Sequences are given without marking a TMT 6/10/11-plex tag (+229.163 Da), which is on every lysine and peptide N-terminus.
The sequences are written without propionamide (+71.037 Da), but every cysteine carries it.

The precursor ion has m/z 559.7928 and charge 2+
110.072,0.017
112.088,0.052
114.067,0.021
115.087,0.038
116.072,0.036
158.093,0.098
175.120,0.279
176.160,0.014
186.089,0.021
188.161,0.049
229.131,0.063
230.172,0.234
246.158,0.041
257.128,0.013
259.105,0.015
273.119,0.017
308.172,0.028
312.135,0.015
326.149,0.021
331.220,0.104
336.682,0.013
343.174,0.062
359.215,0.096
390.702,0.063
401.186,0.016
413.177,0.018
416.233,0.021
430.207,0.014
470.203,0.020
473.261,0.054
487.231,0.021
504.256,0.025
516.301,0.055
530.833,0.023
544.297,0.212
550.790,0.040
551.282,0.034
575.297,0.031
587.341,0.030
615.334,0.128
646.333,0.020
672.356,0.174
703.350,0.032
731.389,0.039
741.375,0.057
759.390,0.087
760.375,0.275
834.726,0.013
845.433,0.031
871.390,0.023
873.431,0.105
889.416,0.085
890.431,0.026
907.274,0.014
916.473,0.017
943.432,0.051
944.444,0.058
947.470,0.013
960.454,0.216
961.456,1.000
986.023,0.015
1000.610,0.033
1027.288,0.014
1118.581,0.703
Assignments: y1 at 175.120 | y2 at 246.158 | y5 at 504.256 | y6 at 575.297 | y7 at 646.333 | y8 at 703.350 | y9 at 760.375 | b1 at 359.215 | b2 at 416.233 | b3 at 473.261 | b4 at 544.297 | b5 at 615.334 | b6 at 672.356 | b7 at 759.390 | b8 at 873.431 | y1-NH3 at 158.093 | y2-NH3 at 229.131 | y3-NH3 at 343.174 | y4-NH3 at 430.207 | y5-NH3 at 487.231 | b7-H2O at 741.375 | a1 at 331.220 | a4 at 516.301 | a5 at 587.341 | a7 at 731.389 | a8 at 845.433 | precursor-H2O++ at 550.790 | precursor-NH3++ at 551.282 | precursor at 1118.581 | int GGA at 186.089 | int GGAA at 257.128 | int GSN at 259.105 | int SNA at 273.119 | immonium R-NH3 at 112.088 | tag ion at 230.172
Potential peptides:
  EGGAAGSNAR [99%]
Mods: only the fixed ones
Monoisotopic mass: 1117.5679 Da
Intensity explained: 63%
Backbone bonds with an ion: 9 of 9
Protein match: WAS/WASL-interacting protein family member 3 (Wipf3, P0C7L0)
Organism: Mus musculus
Stretches of unproven order: none

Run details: The sample derives from Mus musculus. The protease here was trypsin. Source instrument: LTQ Orbitrap Velos. Fragment m/z values are singly charged equivalents where a charge could be assigned, and as recorded otherwise.